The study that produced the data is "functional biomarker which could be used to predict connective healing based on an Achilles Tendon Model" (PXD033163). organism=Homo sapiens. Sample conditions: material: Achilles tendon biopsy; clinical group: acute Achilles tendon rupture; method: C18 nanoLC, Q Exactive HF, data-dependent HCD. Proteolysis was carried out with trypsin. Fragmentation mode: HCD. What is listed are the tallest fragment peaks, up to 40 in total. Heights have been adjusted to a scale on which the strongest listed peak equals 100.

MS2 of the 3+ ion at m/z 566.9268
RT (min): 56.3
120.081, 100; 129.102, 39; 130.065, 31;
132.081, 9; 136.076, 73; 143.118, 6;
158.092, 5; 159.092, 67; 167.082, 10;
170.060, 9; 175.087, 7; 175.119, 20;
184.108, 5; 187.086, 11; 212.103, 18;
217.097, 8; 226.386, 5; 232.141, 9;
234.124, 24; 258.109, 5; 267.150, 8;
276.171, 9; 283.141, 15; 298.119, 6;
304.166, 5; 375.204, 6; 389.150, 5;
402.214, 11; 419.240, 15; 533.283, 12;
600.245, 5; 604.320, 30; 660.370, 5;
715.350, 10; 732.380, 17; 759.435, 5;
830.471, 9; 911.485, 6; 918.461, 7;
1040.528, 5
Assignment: QMEQTYWQANPFR - near certain
PTMs: none
Chemical formula: C76H107N21O22S
Monoisotopic mass: 1697.7620 Da
Matched intensity: 64%
Backbone bonds with an ion: 7 of 12
Source protein: Cartilage oligomeric matrix protein (COMP, P49747)
Protein positions: 616-628
Protein's organism: Homo sapiens
Assignments:
120.081: imm(F)
136.076: imm(Y)
158.092: y1-NH3
159.092: imm(W)
175.119: y1
184.108: int(NP-CO)
212.103: int(NP)
258.109: int(EQ)
283.141: int(ANP)
389.150: b3
402.214: y3-NH3
419.240: y3
533.283: y4
600.245: b5-H2O
604.320: y5
715.350: y6-NH3
732.380: y6
918.461: y7